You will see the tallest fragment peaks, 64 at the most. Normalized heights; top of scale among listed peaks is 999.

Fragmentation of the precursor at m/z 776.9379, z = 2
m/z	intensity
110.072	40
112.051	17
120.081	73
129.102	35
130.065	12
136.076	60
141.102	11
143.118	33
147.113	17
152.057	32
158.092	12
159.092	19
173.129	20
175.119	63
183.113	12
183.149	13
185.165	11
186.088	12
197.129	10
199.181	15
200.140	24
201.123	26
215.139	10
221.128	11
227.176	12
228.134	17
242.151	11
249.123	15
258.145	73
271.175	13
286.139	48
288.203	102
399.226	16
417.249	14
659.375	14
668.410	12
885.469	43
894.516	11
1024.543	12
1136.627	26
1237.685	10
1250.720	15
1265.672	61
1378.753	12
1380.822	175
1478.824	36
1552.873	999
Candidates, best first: {"(cam)-DILLRPELEELR": "75%", "D(cam)ILLRPELEELR": "10%"}
Same sequence; the site is what is uncertain.
From protein: NADH-cytochrome b5 reductase 3 (Cyb5r3, Q9DCN2)
Measured neutral mass: 1551.861 Da
Marked peaks, taking the likeliest candidate: 158.092: y1-NH3 | 175.119: y1 | 258.145: a2 | 271.175: y2-NH3 | 286.139: b2 | 288.203: y2 | 399.226: b3 | 417.249: y3 | 659.375: y5 | 668.410: b5 | 885.469: y7 | 894.516: b7 | 1024.543: y8-NH3 | 1136.627: b9 | 1237.685: a10 | 1250.720: y10-NH3 | 1265.672: b10 | 1378.753: b11 | 1380.822: y11 | 1552.873: prec

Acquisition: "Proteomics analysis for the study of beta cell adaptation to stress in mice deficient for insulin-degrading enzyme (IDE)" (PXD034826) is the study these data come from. The biological source of the sample is Mus musculus. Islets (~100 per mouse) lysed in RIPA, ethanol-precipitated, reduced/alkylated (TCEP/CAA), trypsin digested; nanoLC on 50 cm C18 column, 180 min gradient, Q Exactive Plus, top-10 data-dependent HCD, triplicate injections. Conditions of this sample: strain: NOD; material: pancreatic islets. Protease: trypsin. Fragments with a clear isotope pattern were recalculated as singly charged ions.